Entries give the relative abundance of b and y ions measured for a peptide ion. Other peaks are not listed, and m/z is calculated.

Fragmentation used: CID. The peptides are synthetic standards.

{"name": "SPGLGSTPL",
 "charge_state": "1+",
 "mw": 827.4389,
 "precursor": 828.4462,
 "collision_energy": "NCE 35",
 "peak_mz": [242.114, 330.202, 355.198, 412.219, 474.256, 499.251, 587.340, 600.299, 644.361, 697.352, 741.414],
 "int": [1, 6, 9, 18, 3, 10, 9, 100, 20, 69, 5],
 "label": ["b3", "y3", "b4", "b5", "y5", "b6", "y6", "b7", "y7", "b8", "y8"]}

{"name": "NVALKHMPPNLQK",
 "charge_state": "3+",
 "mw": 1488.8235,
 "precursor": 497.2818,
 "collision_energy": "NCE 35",
 "peak_mz": [147.113, 214.119, 275.171, 285.156, 300.179, 332.200, 348.706, 388.255, 397.721, 398.240, 414.226, 446.247, 482.755, 502.298, 526.335, 546.803, 551.795, 599.351, 603.345, 608.337, 638.863, 663.394, 672.366, 688.398, 696.404, 794.434, 827.444, 964.503],
 "int": [1, 6, 1, 3, 1, 1, 27, 1, 10, 10, 6, 2, 17, 1, 1, 3, 1, 6, 6, 3, 100, 4, 3, 4, 20, 8, 1, 1],
 "label": ["y1", "b2", "y2", "b3", "y5++", "b6++", "y6++", "y3", "b7++", "b4", "y7++", "b8++", "y8++", "y4", "b5", "y9++", "b10++", "y5", "y10++", "b11++", "y11++", "b6", "b12++", "y12++", "y6", "b7", "y7", "y8"]}

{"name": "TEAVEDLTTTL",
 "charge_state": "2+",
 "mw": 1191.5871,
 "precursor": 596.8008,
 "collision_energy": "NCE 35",
 "peak_mz": [231.098, 233.150, 302.135, 334.197, 401.203, 435.245, 548.329, 645.273, 663.356, 758.357, 792.399, 859.404, 891.467, 960.452, 962.504, 1061.500],
 "int": [20, 99, 15, 41, 54, 92, 47, 36, 53, 100, 49, 70, 6, 67, 15, 69],
 "label": ["b2", "y2", "b3", "y3", "b4", "y4", "y5", "b6", "y6", "b7", "y7", "b8", "y8", "b9", "y9", "b10"]}

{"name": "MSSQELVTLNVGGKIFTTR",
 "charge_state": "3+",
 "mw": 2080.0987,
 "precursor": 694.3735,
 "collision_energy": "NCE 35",
 "peak_mz": [219.080, 276.167, 306.112, 319.187, 377.214, 383.235, 411.745, 434.170, 440.256, 489.790, 524.283, 546.812, 563.213, 603.354, 637.367, 653.878, 676.297, 703.412, 759.954, 765.462, 775.365, 779.419, 822.483, 824.475, 852.953, 876.413, 879.505, 888.504, 954.001, 978.573, 989.497, 1092.616, 1103.540, 1202.609, 1259.630, 1306.748, 1405.816, 1444.746],
 "int": [5, 1, 2, 1, 2, 1, 4, 3, 10, 4, 9, 18, 10, 27, 7, 92, 29, 66, 100, 3, 9, 4, 3, 86, 1, 2, 11, 34, 1, 2, 2, 2, 1, 1, 1, 1, 1, 1],
 "label": ["b2", "y2", "b3", "y5++", "y3", "y6++", "y7++", "b4", "y8++", "y9++", "y4", "y10++", "b5", "y11++", "y5", "y12++", "b6", "y13++", "y14++", "y6", "b7", "b15++", "y7", "y15++", "b16++", "b8", "y8", "y16++", "b18++", "y9", "b9", "y10", "b10", "b11", "b12", "y12", "y13", "b14"]}